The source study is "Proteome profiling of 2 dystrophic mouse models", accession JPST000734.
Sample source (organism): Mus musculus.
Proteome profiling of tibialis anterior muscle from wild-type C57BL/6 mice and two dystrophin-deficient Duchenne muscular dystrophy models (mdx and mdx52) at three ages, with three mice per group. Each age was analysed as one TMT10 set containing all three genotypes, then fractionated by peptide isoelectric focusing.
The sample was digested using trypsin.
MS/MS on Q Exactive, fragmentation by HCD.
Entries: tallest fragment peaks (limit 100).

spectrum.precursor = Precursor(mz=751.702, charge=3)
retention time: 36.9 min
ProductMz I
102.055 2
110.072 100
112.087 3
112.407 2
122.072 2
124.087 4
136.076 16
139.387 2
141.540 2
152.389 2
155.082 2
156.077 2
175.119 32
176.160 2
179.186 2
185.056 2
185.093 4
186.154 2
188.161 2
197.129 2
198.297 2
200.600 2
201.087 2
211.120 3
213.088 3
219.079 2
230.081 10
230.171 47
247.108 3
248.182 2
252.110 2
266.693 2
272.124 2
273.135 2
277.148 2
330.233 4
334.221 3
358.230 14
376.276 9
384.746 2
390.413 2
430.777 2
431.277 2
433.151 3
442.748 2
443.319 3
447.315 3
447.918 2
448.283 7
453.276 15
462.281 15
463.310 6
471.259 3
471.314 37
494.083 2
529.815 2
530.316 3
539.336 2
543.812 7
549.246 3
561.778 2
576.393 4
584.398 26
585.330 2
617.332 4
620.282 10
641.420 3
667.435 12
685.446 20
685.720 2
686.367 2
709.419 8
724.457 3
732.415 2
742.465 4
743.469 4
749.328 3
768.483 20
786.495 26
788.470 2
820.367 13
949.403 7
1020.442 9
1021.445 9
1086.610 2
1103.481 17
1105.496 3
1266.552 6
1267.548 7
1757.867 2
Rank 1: [+229.1629]-GALLTTHYM[+15.9949]AEAEAVC[+57.0215]DR
Reliability: 99%
Modified residues: a TMT 6/10/11-plex tag on the N-terminus, oxidation on M9 and carbamidomethylation on C16; Matched intensity: 76%; Bond coverage: 14 of 17
Matched peaks: [(102.055, "imm E"), (110.072, "imm H"), (112.087, "imm R-NH3"), (136.076, "imm Y"), (175.119, "y1"), (201.087, "internal AE"), (219.079, "internal M[+15.9949]A"), (230.171, "cleaved tag"), (272.124, "internal AEA"), (330.233, "a2"), (358.230, "b2"), (433.151, "y3-NH3"), (443.319, "a3"), (453.276, "b7-H2O++"), (462.281, "b7++"), (471.314, "b3"), (543.812, "b8++"), (549.246, "y4"), (584.398, "b4"), (617.332, "b9++"), (620.282, "y5"), (667.435, "b5-H2O"), (685.446, "b5"), (749.328, "y6"), (768.483, "b6-H2O"), (786.495, "b6"), (820.367, "y7"), (949.403, "y8"), (1020.442, "y9"), (1021.445, "y9 isotope"), (1086.610, "b8"), (1103.481, "y10-CH4SO"), (1266.552, "y11-CH4SO"), (1267.548, "y11-CH4SO isotope")]